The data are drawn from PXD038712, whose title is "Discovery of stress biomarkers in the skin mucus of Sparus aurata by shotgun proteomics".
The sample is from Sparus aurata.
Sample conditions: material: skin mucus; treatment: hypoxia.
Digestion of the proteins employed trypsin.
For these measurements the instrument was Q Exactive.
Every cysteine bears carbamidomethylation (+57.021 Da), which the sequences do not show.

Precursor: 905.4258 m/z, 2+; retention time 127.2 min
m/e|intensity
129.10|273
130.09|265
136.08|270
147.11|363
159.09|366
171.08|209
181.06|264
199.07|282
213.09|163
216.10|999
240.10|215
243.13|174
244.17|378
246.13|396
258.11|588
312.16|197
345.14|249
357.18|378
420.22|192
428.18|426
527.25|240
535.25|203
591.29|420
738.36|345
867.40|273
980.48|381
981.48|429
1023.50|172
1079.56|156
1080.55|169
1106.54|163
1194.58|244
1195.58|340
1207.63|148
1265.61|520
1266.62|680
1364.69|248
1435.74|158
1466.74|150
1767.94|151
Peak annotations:
mz,ion
147.11,y1 +K
420.22,y3 +SW
591.29,y5 +GN
738.36,y6 +F
867.40,y7 +E
980.48,y8 +L
1079.56,y9 +V
1194.58,y10 +D
1265.61,y11 +A
1364.69,y12 +V
216.10,b2 +SQ
345.14,b3 +E
129.10,y1-H2O
130.09,y1-NH3
199.07,b2-NH3
428.18,b4-H2O
527.25,b5-H2O
240.10,internal QE-H2O
243.13,internal LE
258.11,internal QE
159.09,immonium W
981.48,y8 13C
1080.55,y9 13C
1195.58,y10 13C
1266.62,y11 13C
Call: SQETVADVLEFGNSWK (high)
Mods: none | Formula: C80H120N20O28